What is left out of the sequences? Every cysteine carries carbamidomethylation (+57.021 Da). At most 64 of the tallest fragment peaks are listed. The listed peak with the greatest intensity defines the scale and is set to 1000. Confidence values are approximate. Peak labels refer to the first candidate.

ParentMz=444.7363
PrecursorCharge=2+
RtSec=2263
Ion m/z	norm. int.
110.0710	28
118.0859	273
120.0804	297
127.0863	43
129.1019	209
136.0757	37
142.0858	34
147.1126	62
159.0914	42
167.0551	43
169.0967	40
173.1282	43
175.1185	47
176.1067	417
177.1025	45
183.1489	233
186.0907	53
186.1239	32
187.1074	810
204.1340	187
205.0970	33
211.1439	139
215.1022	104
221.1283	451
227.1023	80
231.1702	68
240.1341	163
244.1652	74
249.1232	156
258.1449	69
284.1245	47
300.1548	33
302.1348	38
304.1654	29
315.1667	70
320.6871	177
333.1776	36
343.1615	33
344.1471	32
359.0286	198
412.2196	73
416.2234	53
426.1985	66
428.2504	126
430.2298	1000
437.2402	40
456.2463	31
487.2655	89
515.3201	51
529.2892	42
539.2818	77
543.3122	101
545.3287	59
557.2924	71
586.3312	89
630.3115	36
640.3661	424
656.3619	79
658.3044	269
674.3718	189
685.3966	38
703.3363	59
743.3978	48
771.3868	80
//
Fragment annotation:
- 118.09: y1
- 231.17: y2
- 545.33: y5
- 674.37: y6
- 215.10: b2
- 344.15: b3
- 658.30: b6
- 771.39: b7
- 656.36: y6-H2O
- 187.11: a2
- 630.31: a6
- 743.40: a7
- 300.15: GEL internal
- 315.17: EKG internal
- 428.25: KGEL internal
Likeliest peptide: DVEKGELV, possible; or DVEVLEGK, unlikely

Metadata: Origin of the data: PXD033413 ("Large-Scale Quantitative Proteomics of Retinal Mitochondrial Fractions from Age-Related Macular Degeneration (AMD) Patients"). Derived from Homo sapiens. Recorded for this sample: material: retinal pigment epithelium, organelle-enriched fraction; clinical group: early AMD (Minnesota Grading System stage 2). The digesting enzyme was trypsin. Spectrometer: Orbitrap Fusion Lumos.